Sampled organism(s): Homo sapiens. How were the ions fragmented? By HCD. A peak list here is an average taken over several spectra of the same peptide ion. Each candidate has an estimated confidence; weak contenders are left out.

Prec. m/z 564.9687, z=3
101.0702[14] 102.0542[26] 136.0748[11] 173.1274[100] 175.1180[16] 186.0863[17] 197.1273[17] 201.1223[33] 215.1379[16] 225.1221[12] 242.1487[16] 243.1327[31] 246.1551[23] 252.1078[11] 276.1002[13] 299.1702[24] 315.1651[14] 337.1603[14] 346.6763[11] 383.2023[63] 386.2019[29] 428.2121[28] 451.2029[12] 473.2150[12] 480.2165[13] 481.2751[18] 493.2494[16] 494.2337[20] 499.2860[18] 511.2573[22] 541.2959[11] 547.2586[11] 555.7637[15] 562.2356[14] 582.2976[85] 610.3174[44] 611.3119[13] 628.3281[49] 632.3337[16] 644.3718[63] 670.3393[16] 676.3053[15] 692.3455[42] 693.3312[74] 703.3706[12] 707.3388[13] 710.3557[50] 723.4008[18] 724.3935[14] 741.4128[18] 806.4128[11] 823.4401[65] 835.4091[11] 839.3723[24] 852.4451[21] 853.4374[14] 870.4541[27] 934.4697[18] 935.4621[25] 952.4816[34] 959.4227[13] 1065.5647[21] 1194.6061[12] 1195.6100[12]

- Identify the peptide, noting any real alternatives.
  * TVNALEIELQAQHNL [almost certain, 99%]

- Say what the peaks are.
  173.1274: a2
582.2976: y5
693.3312: y6-NH3
823.4401: y7
383.2023: y3
710.3557: y6
628.3281: b6
610.3174: b6-H2O
952.4816: y8
201.1223: b2
243.1327: int(LE)
386.2019: b4
428.2121: int(NALE)
870.4541: b8
102.0542: immonium E
935.4621: y8-NH3
299.1702: int(NAL)
511.2573: y4
852.4451: b8-H2O
1065.5647: y9
494.2337: y4-NH3
723.4008: b7-H2O
499.2860: b5
741.4128: b7
481.2751: b5-H2O
934.4697: y8-H2O
186.0863: int(NA)
242.1487: int(LQ)
215.1379: int(LE-CO)
493.2494: y4-H2O
101.0702: immonium Q
315.1651: b3
724.3935: b7-H2O isotope
853.4374: b8-H2O isotope
337.1603: int(AQH)
611.3119: b6-H2O isotope
451.2029: int(AQHN)
1195.6100: y10 isotope
225.1221: int(LE-H2O)
1194.6061: y10
806.4128: y7-NH3
252.1078: int(HN)

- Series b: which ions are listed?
  b2, b3, b4, b5, b6, b7 and b8.